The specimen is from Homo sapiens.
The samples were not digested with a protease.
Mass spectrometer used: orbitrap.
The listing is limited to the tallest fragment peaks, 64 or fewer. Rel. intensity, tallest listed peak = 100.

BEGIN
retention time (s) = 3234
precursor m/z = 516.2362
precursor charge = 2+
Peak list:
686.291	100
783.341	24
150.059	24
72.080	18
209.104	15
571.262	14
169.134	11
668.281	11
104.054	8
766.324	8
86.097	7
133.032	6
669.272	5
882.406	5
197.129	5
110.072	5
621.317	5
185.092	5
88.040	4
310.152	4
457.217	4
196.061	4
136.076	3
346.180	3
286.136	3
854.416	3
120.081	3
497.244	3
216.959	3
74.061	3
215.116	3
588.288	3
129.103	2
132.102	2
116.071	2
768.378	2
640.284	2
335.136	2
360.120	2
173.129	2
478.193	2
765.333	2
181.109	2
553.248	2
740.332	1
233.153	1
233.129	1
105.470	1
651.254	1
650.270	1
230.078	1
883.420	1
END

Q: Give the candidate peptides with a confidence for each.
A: HATFNDPVM (confidence 99%)

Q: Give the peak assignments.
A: 72.080 (imm V); 74.061 (imm T); 88.040 (imm D); 104.054 (imm M); 110.072 (imm H); 120.081 (imm F); 150.059 (y1); 169.134 (int PV-CO); 181.109 (a2); 197.129 (int PV); 209.104 (b2); 230.078 (int ND); 286.136 (b5 2+); 310.152 (b3); 335.136 (b6-NH3 2+); 346.180 (y3); 457.217 (b4); 478.193 (int TFND); 553.248 (b5-H2O); 571.262 (b5); 668.281 (b6-H2O); 669.272 (b6-NH3); 686.291 (b6); 765.333 (b7-H2O); 766.324 (b7-NH3); 783.341 (b7); 854.416 (a8); 882.406 (b8)

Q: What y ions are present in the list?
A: y1 and y3.

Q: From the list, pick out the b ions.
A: b2, b3, b4, b5, b6, b7 and b8.